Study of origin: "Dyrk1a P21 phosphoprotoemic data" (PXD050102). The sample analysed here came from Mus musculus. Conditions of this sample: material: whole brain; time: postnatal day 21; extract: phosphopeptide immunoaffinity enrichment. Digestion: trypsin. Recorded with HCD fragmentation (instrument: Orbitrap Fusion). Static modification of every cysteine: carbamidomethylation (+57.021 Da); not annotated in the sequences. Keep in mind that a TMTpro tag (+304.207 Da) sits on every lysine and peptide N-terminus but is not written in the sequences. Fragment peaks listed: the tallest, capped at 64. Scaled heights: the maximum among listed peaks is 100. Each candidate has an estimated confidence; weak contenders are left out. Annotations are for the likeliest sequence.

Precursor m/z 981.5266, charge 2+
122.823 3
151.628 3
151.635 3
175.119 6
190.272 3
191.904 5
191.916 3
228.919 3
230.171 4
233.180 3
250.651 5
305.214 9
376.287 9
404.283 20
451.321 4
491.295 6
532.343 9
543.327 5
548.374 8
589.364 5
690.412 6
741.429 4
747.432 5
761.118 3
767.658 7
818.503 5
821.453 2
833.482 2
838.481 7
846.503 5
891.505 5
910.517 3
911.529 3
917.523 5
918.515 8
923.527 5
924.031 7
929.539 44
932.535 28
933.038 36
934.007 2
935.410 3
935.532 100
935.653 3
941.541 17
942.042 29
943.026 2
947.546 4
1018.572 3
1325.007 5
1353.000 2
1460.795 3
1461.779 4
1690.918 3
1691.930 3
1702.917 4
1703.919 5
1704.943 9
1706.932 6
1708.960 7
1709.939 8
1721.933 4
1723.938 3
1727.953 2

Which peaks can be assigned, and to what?
y1 at 175.119; cleaved tag at 305.214; a1 at 376.287; b1 at 404.283; b2 at 532.343; y5 at 543.327; b3 at 589.364; b4 at 690.412; y7 at 741.429; b5 at 747.432; a6 at 818.503; y8-NH3 at 821.453; y8 at 838.481; b6 at 846.503; y9-H2O at 917.523; y9-NH3 at 918.515; b7-H3PO4 at 929.539; precursor-H3PO4++ at 932.535; precursor-H3PO4++ M+1 at 933.038; y9 at 935.532; y10-H3PO4 at 1018.572; y15-H3PO4 at 1460.795

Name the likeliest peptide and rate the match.
VQGTGVT(ph)PPPTPLGTR (very high)

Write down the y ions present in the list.
y1, y5, y7, y8 and y9.

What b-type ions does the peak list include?
b1, b2, b3, b4, b5 and b6.

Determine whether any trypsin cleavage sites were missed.
Missed cleavages: none.

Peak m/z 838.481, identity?
m/z 838.481 corresponds to y8, i.e. the last 8 residues (PPTPLGTR), charge 1+.